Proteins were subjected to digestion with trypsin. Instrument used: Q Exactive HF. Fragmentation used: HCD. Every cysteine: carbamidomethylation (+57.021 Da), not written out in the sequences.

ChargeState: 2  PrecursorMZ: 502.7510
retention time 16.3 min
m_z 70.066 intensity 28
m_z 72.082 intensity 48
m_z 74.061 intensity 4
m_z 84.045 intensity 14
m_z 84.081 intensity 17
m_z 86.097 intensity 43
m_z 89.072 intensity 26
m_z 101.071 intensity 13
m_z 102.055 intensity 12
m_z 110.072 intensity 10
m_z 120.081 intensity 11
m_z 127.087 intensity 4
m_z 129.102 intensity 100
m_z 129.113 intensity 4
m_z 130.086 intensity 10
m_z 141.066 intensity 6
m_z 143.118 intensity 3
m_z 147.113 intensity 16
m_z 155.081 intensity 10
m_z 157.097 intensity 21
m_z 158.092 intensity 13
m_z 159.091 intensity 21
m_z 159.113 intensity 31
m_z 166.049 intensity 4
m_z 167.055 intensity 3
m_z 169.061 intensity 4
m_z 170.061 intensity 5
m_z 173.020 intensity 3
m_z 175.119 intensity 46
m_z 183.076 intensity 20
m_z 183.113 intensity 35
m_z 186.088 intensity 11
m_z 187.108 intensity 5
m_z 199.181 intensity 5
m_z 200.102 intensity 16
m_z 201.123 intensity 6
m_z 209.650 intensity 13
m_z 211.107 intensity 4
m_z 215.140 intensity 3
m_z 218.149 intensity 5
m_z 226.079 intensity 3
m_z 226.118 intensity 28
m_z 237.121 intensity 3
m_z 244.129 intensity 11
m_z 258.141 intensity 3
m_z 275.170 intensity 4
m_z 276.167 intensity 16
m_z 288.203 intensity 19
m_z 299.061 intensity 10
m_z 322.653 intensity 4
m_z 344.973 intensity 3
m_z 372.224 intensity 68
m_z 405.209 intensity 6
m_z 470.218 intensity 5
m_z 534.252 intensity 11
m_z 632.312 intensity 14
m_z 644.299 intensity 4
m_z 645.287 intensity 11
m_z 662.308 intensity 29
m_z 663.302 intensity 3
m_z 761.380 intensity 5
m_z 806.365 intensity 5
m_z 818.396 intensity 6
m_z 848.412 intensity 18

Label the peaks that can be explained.
- a2, 129.102
- Imm-V, 72.082
- y1, 175.119
- y5, 662.308
- b3-H2O, 226.118
- b2, 157.097
- y7, 848.412
- y2, 276.167
- Imm-E-H2O, 84.045
- Imm-Q, 101.071
- y1-NH3, 158.092
- Imm-E, 102.055
- y4, 534.252
- y5-NH3, 645.287
- b3, 244.129
- y3, 405.209
- y6, 761.380
- y5-H2O, 644.299
- y5-H2O(2+), 322.653
- Imm-T, 74.061
- Imm-R, 129.113

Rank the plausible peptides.
GVSVQEETR
Estimated probability: 0.99
Other contenders: none close

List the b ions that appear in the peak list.
b2 and b3.

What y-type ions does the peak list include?
y1, y2, y3, y4, y5, y6 and y7.

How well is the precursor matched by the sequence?
The calculated value is m/z 502.7540, and the resulting error is -6.0 ppm.

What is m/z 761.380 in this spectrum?
Ion y6 is the peak at m/z 761.380: the last 6 residues (VQEETR), charge 1+.